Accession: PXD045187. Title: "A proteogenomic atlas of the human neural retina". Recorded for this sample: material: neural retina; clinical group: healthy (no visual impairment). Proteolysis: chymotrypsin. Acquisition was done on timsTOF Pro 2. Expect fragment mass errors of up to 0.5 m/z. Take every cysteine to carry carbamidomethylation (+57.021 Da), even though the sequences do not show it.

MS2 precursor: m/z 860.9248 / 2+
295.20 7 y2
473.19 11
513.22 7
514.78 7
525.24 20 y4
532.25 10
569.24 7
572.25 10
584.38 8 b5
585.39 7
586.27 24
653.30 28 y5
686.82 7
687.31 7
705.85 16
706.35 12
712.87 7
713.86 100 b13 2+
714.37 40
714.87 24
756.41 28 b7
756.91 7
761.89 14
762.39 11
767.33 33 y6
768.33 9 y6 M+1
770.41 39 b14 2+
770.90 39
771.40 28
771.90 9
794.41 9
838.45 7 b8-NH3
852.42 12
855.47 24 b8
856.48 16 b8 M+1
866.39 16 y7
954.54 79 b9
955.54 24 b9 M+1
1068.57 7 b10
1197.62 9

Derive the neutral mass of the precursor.
1719.835 Da, i.e. (m/z − 1.00728) × 2.

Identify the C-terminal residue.
Y, tyrosine.

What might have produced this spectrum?
INISRGDVVNQDDLY
How sure: 0.99

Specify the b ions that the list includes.
b5, b7, b8, b9, b10, b13 and b14.